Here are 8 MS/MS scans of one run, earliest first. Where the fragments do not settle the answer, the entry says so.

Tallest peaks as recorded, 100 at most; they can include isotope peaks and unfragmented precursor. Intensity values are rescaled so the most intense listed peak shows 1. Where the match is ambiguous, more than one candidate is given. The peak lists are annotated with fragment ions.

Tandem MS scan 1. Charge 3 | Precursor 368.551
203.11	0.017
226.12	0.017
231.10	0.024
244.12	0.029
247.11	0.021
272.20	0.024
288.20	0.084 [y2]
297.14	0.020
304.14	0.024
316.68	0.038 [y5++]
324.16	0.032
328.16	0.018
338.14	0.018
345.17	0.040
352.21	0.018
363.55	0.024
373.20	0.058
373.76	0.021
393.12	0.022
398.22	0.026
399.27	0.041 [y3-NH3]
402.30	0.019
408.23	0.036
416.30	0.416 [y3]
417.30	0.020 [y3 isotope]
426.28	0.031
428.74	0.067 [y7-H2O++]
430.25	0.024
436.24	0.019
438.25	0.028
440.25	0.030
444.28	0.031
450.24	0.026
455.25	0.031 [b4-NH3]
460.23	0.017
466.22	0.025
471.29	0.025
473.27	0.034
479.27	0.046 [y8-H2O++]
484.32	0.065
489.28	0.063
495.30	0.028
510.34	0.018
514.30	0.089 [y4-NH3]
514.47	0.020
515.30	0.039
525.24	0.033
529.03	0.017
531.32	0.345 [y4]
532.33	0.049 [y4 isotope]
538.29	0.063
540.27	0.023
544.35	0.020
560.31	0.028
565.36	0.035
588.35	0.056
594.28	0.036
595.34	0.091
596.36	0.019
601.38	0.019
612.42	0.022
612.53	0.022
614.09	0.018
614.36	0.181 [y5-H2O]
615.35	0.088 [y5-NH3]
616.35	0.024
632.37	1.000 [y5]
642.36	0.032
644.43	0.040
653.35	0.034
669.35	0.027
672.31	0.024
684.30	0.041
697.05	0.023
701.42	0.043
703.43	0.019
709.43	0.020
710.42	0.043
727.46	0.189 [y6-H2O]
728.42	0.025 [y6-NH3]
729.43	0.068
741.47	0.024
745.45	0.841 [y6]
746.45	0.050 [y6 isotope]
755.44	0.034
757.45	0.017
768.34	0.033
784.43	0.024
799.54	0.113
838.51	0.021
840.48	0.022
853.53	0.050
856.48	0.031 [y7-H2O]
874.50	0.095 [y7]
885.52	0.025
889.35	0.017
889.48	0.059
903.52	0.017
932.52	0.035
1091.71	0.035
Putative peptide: KTEITDKLR
Chance of being right: 99%
Modified residues: none; Molecular formula: C47H86N14O16; Theoretical neutral mass: 1102.6346 Da; Share of listed intensity explained: 60%; Cleavages seen: 6 of 8; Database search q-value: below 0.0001

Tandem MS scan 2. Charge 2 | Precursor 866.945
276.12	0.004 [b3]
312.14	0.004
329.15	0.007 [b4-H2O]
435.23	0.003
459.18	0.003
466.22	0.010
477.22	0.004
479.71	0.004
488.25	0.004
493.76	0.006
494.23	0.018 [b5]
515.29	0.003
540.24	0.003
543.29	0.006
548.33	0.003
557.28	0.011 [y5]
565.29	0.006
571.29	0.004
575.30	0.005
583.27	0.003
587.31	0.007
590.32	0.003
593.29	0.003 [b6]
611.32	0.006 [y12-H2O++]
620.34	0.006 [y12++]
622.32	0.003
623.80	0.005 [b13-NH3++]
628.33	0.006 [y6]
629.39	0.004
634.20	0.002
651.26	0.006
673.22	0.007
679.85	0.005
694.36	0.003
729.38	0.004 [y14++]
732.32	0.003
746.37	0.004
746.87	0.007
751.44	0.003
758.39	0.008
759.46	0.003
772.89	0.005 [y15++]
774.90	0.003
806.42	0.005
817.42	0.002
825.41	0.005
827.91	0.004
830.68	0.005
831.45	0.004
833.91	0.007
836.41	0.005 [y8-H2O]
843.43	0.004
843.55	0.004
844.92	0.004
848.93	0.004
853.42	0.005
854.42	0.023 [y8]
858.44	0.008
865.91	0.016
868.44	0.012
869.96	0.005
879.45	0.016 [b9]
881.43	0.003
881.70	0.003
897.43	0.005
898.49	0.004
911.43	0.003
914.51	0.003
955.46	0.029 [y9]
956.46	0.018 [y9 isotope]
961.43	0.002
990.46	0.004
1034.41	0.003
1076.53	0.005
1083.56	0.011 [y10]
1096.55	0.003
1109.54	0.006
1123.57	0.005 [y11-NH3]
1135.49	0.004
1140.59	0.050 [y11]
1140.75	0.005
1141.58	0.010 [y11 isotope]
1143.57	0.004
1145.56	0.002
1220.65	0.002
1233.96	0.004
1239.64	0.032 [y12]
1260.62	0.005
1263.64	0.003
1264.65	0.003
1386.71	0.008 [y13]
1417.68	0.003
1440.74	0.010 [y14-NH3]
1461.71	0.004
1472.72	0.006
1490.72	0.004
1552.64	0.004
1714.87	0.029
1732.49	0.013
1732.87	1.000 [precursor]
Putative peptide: TSSAFVGKTPEASPEPK
Chance of being right: 90%
Modified residues: none; Molecular formula: C76H121N19O27; Theoretical neutral mass: 1731.8679 Da; Share of listed intensity explained: 77%; Cleavages seen: 10 of 16; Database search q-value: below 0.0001

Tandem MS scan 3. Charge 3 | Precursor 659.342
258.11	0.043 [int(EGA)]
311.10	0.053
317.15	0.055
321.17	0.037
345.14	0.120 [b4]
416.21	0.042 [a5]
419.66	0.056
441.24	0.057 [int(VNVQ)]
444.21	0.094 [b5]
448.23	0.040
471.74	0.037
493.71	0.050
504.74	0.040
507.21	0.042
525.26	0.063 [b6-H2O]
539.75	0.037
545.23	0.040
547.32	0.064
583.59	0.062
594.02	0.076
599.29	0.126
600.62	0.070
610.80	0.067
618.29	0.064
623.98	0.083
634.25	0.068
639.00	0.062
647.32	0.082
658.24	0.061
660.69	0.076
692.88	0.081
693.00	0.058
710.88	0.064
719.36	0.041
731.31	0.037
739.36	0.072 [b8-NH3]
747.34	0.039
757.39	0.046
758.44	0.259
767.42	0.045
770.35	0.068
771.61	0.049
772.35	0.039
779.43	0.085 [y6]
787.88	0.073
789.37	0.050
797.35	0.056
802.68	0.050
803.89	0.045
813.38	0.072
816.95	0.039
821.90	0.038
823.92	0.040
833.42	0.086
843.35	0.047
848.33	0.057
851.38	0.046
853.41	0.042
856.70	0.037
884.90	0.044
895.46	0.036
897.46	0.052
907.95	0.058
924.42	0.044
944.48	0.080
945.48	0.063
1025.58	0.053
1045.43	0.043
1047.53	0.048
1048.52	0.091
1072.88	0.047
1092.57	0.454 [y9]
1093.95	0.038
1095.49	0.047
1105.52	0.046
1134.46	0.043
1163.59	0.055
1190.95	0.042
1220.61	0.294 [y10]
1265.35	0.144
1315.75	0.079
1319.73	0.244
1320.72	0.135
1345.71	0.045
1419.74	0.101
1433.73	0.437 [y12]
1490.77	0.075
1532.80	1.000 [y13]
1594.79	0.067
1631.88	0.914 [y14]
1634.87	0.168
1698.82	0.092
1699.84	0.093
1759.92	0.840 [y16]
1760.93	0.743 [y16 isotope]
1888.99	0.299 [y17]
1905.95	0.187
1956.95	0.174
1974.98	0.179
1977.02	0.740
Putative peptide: SEGAVVNVQPTDKEFTVR
Chance of being right: 90%
Modified residues: none; Molecular formula: C85H138N24O30; Theoretical neutral mass: 1975.0011 Da; Share of listed intensity explained: 46%; Cleavages seen: 8 of 17; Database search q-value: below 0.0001

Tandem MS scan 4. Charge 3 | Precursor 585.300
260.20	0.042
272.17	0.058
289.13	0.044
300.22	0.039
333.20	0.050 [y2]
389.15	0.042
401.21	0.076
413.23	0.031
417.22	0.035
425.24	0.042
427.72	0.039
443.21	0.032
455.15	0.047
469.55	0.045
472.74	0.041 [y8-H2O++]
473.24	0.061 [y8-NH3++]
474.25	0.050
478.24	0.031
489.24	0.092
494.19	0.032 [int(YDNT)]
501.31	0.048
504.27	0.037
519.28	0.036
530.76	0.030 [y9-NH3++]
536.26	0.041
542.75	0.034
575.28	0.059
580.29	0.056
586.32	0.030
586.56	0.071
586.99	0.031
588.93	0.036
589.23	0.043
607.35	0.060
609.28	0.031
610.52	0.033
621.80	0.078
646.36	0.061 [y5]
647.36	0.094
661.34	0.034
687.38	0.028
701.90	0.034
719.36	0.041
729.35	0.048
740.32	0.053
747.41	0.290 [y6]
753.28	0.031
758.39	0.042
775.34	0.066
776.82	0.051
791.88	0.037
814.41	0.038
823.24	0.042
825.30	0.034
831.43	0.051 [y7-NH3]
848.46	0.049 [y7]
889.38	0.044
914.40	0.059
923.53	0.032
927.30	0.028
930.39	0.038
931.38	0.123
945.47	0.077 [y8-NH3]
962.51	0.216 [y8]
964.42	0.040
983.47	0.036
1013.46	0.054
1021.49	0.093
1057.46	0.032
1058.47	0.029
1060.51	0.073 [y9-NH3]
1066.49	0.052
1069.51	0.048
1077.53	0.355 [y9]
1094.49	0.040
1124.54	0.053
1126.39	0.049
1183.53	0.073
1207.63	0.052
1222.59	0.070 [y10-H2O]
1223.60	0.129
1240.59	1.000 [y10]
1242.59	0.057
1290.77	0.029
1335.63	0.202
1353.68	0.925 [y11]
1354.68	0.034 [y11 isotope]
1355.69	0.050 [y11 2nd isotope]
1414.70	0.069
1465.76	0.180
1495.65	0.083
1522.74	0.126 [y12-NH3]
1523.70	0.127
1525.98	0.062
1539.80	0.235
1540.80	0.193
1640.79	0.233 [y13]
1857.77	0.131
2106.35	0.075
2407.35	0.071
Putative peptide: ITWLYDNTTGKQWK
Chance of being right: 99%
Modified residues: none; Molecular formula: C82H120N20O23; Theoretical neutral mass: 1752.8835 Da; Share of listed intensity explained: 45%; Cleavages seen: 9 of 13; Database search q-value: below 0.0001

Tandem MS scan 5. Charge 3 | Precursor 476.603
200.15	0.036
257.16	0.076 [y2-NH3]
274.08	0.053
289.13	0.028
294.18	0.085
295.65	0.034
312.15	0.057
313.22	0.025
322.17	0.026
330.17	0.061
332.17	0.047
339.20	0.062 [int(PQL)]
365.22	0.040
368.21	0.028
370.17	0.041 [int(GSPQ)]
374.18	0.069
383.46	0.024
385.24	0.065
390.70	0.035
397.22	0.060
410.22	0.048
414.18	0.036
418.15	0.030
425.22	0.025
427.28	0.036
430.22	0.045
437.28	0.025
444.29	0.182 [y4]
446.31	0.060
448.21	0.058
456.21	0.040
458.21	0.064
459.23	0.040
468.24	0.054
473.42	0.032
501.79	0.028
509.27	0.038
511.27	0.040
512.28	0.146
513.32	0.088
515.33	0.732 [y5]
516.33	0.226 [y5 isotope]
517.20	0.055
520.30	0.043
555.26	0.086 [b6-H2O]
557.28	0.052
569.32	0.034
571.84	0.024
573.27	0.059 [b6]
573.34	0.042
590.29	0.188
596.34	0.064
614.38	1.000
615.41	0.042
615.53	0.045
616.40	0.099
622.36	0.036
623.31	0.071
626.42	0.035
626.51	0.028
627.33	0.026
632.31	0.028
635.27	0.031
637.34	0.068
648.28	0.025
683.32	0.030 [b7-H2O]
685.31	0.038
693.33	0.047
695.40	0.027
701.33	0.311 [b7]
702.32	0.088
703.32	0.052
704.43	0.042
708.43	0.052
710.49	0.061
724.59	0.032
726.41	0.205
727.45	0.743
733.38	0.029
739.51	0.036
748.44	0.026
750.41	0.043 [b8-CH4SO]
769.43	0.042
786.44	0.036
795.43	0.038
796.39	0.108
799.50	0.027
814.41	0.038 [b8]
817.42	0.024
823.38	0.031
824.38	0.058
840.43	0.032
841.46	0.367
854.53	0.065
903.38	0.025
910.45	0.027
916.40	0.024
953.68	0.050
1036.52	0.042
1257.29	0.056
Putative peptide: ALM[Oxidation]GSPQLVAAVVR
Chance of being right: 90%
Modified residues: oxidation on M3; Molecular formula: C62H110N18O18S; Theoretical neutral mass: 1426.7966 Da; Share of listed intensity explained: 23%; Cleavages seen: 5 of 13; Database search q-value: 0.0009

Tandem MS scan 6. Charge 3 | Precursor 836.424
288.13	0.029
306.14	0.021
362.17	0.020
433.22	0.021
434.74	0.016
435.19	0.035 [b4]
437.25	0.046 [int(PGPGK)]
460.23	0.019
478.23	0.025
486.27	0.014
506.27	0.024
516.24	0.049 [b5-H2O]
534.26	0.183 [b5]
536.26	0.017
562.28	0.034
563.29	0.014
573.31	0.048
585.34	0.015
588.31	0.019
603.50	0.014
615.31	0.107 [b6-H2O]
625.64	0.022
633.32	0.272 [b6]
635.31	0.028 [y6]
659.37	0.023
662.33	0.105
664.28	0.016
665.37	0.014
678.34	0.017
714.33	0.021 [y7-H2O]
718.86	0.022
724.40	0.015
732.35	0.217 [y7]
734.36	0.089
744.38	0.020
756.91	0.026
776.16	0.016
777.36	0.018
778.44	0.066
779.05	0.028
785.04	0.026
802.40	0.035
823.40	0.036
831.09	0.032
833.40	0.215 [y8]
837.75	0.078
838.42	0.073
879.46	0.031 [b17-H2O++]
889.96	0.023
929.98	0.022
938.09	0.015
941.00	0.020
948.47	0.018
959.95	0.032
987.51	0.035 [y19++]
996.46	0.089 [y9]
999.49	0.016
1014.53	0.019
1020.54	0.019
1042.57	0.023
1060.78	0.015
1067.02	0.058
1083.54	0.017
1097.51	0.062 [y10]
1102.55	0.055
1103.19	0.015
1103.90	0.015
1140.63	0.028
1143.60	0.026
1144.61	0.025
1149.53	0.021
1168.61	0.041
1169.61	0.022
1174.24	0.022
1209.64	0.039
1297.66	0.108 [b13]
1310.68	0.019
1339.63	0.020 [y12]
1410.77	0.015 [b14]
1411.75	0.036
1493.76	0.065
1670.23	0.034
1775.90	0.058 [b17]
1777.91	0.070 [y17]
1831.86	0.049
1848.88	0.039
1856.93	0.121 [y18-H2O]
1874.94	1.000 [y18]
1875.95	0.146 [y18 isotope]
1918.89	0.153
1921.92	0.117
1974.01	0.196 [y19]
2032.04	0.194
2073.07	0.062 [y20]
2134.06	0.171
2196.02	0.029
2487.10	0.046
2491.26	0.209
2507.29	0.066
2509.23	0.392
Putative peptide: ATDFVVPGPGKVEITYTPSDGTQK
Chance of being right: 99%
Modified residues: none; Molecular formula: C112H175N27O38; Theoretical neutral mass: 2506.2591 Da; Share of listed intensity explained: 49%; Cleavages seen: 11 of 23; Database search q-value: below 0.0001

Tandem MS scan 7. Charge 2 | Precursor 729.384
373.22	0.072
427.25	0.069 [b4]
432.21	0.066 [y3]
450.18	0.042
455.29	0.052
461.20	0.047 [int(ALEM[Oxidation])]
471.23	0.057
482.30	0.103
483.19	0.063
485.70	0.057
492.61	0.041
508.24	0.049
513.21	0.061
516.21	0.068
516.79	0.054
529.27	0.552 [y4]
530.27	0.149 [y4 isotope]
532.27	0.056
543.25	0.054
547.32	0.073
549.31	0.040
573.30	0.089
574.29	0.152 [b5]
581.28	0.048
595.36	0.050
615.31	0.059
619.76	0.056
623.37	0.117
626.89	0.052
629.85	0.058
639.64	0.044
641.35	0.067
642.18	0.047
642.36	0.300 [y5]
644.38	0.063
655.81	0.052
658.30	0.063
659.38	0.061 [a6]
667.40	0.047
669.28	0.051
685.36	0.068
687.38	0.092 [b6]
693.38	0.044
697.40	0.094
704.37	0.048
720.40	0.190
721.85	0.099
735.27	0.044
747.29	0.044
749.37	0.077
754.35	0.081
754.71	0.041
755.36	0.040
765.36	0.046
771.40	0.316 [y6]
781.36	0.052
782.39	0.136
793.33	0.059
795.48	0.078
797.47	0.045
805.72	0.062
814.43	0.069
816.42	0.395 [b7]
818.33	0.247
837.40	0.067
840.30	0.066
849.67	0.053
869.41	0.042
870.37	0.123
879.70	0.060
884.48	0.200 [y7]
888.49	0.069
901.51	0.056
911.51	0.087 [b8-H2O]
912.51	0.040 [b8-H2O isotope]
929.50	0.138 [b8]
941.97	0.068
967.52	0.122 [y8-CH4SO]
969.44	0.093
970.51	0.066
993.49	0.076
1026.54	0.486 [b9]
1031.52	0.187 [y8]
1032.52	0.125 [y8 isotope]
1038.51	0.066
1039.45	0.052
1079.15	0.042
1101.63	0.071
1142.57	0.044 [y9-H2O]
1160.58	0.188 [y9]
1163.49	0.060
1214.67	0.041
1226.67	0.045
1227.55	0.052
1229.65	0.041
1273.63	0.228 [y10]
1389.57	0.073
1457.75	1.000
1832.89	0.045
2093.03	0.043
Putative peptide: LALEM[Oxidation]LELPQER
Chance of being right: 99%
Modified residues: oxidation on M5; Molecular formula: C63H108N16O21S; Theoretical neutral mass: 1456.7596 Da; Share of listed intensity explained: 40%; Cleavages seen: 8 of 11; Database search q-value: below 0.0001

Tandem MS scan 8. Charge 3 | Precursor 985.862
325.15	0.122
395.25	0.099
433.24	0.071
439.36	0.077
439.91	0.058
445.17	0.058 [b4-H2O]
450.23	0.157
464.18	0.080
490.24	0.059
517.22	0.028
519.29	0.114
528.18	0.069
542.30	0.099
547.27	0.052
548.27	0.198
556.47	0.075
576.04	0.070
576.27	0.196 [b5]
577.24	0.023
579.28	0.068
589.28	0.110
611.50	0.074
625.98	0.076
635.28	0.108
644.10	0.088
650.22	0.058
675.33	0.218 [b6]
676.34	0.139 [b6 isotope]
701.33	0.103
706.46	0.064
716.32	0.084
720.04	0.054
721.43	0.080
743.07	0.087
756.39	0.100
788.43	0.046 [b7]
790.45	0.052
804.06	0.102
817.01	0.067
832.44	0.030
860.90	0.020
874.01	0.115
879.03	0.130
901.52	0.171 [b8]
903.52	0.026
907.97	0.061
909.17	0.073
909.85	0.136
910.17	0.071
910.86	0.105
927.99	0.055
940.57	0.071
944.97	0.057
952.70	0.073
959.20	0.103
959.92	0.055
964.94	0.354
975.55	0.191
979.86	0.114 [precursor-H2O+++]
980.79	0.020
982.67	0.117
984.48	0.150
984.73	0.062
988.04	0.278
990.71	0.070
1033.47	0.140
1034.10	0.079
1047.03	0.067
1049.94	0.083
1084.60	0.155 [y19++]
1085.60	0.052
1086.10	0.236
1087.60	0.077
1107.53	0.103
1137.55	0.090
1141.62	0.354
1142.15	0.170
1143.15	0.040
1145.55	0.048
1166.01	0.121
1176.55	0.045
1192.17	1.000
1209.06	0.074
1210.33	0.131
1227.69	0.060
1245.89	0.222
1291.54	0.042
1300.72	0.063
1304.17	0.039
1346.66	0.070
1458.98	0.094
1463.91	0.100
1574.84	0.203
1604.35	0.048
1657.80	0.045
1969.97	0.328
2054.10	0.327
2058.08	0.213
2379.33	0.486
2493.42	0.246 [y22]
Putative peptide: DLSM[Oxidation]IVLLPNEIDGLQKLEEKLTAEK
Chance of being right: 60%

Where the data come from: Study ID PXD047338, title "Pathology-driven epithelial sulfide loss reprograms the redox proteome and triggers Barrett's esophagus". Source species: Homo sapiens. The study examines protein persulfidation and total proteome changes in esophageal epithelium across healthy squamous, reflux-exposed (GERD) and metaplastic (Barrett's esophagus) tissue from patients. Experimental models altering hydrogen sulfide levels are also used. Conditions of this sample: material: esophageal biopsy. The proteins were cleaved with trypsin. MS used: timsTOF Pro 2.